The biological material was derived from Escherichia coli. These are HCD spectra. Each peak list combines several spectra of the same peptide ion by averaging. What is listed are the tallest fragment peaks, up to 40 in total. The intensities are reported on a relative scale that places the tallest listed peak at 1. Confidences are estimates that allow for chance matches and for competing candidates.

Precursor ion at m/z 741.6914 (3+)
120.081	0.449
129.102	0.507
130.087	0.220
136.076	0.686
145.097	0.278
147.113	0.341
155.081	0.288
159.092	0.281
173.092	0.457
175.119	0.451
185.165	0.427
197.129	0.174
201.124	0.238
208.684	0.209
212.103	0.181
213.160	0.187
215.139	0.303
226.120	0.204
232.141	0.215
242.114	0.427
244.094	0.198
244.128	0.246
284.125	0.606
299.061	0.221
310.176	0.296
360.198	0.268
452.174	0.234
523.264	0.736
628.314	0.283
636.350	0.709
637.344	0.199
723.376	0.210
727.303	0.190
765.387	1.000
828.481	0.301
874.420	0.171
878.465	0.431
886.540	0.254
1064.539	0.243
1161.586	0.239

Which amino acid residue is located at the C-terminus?
It is arginine (R).

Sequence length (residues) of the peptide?
21 residues in total.

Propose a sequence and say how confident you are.
VGSMLAGTEESPGEIELYQGR
Confidence: 99%

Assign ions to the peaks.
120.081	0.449 unassigned
129.102	0.507 a2
130.087	0.220 unassigned
136.076	0.686 immonium Y
145.097	0.278 unassigned
147.113	0.341 unassigned
155.081	0.288 int(PG)
159.092	0.281 unassigned
173.092	0.457 unassigned
175.119	0.451 y1
185.165	0.427 unassigned
197.129	0.174 unassigned
201.124	0.238 unassigned
208.684	0.209 unassigned
212.103	0.181 unassigned
213.160	0.187 unassigned
215.139	0.303 unassigned
226.120	0.204 b3-H2O
232.141	0.215 y2
242.114	0.427 int(SPG)
244.094	0.198 unassigned
244.128	0.246 b3
284.125	0.606 int(PGE)
299.061	0.221 unassigned
310.176	0.296 unassigned
360.198	0.268 y3
452.174	0.234 unassigned
523.264	0.736 y4
628.314	0.283 unassigned
636.350	0.709 y5
637.344	0.199 y5 iso1
723.376	0.210 unassigned
727.303	0.190 unassigned
765.387	1.000 y6
828.481	0.301 unassigned
874.420	0.171 unassigned
878.465	0.431 y7
886.540	0.254 unassigned
1064.539	0.243 y9
1161.586	0.239 y10

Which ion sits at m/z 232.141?
Identity of m/z 232.141: y2 - the last 2 residues (GR), charge 1+.